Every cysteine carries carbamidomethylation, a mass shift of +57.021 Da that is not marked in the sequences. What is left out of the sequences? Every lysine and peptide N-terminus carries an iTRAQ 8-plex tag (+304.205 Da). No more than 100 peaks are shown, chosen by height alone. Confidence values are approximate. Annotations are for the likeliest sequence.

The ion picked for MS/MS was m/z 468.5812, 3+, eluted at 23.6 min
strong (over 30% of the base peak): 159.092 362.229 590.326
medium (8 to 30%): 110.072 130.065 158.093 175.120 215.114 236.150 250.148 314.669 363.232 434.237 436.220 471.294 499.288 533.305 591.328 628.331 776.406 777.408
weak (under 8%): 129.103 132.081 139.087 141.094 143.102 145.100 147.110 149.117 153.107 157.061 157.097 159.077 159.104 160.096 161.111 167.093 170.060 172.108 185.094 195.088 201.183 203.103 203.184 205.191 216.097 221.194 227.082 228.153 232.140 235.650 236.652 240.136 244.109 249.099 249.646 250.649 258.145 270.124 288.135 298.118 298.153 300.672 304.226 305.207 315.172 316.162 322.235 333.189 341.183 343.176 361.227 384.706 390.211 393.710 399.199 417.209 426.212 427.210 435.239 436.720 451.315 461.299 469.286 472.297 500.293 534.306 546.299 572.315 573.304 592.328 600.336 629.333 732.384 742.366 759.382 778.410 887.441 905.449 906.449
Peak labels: y1 (175.120) | y2 (232.140) | y3 (333.189) | y4 (434.237) | y5 (533.305) | y6 (590.326) | y7 (776.406) | y8 (905.449) | b1 (362.229) | b2 (499.288) | b2^2+ (250.148) | b3 (628.331) | b3^2+ (314.669) | b5^2+ (436.220) | y1-17 (158.093) | y2-17 (215.114) | y3-17 (316.162) | y4-17 (417.209) | y6-18 (572.315) | y6-17 (573.304) | y7-17 (759.382) | y8-18 (887.441) | b5-18^2+ (427.210) | a2 (471.294) | a3 (600.336) | internal-GV-28 (129.103) | internal-GV (157.097) | internal-TG (159.077) | internal-TT-18 (185.094) | internal-TT (203.103) | internal-GVT-18 (240.136) | internal-WG (244.109) | internal-GVT (258.145) | internal-WGV (343.176) | immonium H (110.072) | immonium W (159.092) | immonium W isotope (160.096) | b2^2+ isotope (250.649) | b3^2+ isotope (315.172) | b1 isotope (363.232) | y4 isotope (435.239) | b5^2+ isotope (436.720) | a2 isotope (472.297) | b2 isotope (500.293) | y5 isotope (534.306) | y6 isotope (591.328) | y6 2nd isotope (592.328) | b3 isotope (629.333) | y7 isotope (777.408) | y7 2nd isotope (778.410) | y8 isotope (906.449)
Peptide matches:
* GHEWGVTTGR (very high)
Modified residues: only the fixed ones; Calculated mass: 1402.7260 Da; Matched intensity: 75%

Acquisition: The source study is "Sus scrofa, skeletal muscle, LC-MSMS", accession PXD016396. Species sampled: Sus scrofa domesticus. Sample details: run type: fraction series; strain: Duroc x Landrace x Large White crossbred; material: longissimus dorsi skeletal muscle; multiplexed diets: control (1.31% lysine), lysine deficiency (0.83% lysine), lysine rescue, pooled reference; fraction: 14. Proteins were cut into peptides with trypsin. The fragmentation method was HCD, and the measurements were made on Orbitrap Fusion.